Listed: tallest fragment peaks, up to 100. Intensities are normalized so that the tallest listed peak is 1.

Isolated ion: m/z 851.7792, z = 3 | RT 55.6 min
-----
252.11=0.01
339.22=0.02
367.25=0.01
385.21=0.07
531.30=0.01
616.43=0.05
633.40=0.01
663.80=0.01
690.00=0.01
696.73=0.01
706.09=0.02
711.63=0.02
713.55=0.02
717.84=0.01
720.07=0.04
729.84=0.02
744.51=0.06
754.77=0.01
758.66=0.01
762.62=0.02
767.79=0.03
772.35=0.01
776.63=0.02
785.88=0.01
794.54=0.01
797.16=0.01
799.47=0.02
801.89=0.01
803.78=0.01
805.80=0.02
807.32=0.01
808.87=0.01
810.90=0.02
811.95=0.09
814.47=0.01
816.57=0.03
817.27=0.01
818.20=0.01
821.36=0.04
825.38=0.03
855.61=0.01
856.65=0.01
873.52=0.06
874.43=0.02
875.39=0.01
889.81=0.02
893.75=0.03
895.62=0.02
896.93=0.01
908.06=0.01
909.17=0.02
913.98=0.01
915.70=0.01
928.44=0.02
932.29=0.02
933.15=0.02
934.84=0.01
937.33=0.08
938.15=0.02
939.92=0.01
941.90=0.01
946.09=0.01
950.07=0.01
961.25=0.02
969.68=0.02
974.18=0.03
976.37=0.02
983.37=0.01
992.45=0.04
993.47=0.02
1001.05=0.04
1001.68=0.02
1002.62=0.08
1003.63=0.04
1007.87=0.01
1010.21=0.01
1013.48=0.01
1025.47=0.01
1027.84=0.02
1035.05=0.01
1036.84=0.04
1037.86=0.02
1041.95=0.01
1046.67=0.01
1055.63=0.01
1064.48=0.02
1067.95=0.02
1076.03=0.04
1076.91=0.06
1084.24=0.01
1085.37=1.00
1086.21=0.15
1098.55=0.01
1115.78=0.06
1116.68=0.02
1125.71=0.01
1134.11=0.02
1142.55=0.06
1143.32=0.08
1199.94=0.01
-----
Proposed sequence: [Formyl]-KLDPAQSASRENLLEEQGSIALR
Match probability: 0.70
Runners-up: K[Formyl]LDPAQSASRENLLEEQGSIALR [0.15]
The peaks do not settle the modification site.
Peak labels for the leading candidate: 1085.37 y20^2+, 937.33 y17^2+, 1002.62 y9, 385.21 b3, 873.52 y8, 1142.55 y21^2+, 1115.78 y10, 744.51 y7, 616.43 y6, 1036.84 y19^2+, 1003.63 y9 isotope, 1001.05 y18^2+, 720.07 b13^2+, 893.75 y16^2+, 776.63 b14^2+, 1116.68 y10 isotope, 874.43 y8 isotope

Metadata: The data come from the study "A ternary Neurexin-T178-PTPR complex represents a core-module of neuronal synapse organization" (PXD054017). Species in the dataset: Mus musculus and Rattus norvegicus. Experimental condition: material: brain membrane fraction; treatment: affinity purification with anti-RTN4R; method: Orbitrap Elite, CID top10. Proteolytic enzyme: trypsin. Fragment masses are of low resolution, good to about 0.5 m/z.